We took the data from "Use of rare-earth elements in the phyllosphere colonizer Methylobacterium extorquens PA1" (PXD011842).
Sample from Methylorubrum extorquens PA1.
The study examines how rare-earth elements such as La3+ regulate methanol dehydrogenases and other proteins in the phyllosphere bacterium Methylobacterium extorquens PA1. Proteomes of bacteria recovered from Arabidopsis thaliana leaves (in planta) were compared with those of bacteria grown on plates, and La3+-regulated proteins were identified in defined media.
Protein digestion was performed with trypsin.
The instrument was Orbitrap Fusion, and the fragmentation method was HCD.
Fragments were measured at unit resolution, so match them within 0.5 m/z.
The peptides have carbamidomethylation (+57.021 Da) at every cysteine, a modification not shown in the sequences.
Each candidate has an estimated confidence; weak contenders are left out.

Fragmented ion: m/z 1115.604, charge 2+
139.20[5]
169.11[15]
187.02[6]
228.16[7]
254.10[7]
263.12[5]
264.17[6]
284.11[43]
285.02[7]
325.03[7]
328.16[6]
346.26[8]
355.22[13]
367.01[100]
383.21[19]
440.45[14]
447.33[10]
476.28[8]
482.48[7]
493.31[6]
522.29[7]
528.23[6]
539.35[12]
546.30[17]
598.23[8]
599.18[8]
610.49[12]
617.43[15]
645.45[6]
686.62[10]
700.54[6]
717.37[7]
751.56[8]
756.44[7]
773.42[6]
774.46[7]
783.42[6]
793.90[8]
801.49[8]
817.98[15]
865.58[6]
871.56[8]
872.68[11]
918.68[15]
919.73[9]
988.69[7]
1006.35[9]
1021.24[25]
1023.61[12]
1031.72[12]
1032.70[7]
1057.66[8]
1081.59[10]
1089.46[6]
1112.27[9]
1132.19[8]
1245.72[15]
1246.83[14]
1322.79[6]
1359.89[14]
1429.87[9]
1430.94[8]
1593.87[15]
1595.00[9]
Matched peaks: y3+ +QAK (346.26); y8+ (918.68); y9+ +L (1031.72); y11+ +DV (1245.72); y13+ +AI (1429.87); b6+ (539.35); b8+ +VY (801.49); b9+ +A (872.68); b2-H2O+ (139.20); b8-H2O+ (783.42); a3+ (228.16); a7+ (610.49); a8+ (773.42); y8+ 13C (919.73); y9+ 13C (1032.70); y11+ 13C (1246.83); y13+ 13C (1430.94)
Likeliest peptide: VGVPADVYAIDVLTTQIEQAK
P(correct): 0.90
Matched intensity: 22%
Cleavages seen: 7 of 20
From protein: CoA ester lyase (mclA, P71503)
Protein positions: 107-127
Taxon: Methylorubrum extorquens
Precursor neutral mass: 2229.193 Da
Residues the ladder does not order: V1-D6, V7-Y8, D11-V12, T14-E18, Q19-K21